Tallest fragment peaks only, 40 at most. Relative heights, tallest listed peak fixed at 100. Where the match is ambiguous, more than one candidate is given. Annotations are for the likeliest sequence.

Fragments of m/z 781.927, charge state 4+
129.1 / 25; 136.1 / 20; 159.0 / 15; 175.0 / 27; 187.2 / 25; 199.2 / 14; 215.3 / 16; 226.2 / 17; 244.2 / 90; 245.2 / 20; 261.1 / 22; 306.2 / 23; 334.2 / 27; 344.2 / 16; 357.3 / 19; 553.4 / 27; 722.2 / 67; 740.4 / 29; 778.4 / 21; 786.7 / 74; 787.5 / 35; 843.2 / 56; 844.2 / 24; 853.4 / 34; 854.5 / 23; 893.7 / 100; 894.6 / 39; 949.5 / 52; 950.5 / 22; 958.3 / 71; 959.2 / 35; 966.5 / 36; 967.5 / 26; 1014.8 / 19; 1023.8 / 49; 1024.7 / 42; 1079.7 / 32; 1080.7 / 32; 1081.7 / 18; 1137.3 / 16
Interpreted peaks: [(129.1, "y1-H2O"), (136.1, "Imm-Y"), (159.0, "Imm-W"), (226.2, "y2-H2O"), (244.2, "y2"), (306.2, "a2"), (334.2, "b2"), (357.3, "y3"), (553.4, "y5"), (722.2, "y13²⁺"), (740.4, "b5"), (786.7, "y14²⁺"), (843.2, "y15²⁺"), (853.4, "b6"), (854.5, "b6 M+1"), (893.7, "y8 or y16²⁺"), (958.3, "y17²⁺"), (966.5, "b7"), (967.5, "b7 M+1"), (1014.8, "y18-H2O²⁺"), (1023.8, "y18²⁺")]
Putative IDs:
  FWENYILIMETLEGNQIHVIKPVLPK, 99%
PTMs: none; Share of listed intensity explained: 62%; Backbone bonds with an ion: 12 of 25; Source protein: tRNA (guanosine(18)-2'-O)-methyltransferase TARBP1 (TARBP1, Q13395); Location: 328-353; Organism: Homo sapiens

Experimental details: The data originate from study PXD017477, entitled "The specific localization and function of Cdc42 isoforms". Organism: Homo sapiens. Conditions of this sample: strain: HEK; material: cell lysate; extract: GFP-Trap immunoprecipitation, on-bead trypsin/LysC digest; time: 2 days after transfection. For digestion, trypsin was used. Fragmentation by HCD; spectra measured on Orbitrap Fusion. MS2 resolution: low (0.5 m/z tolerance).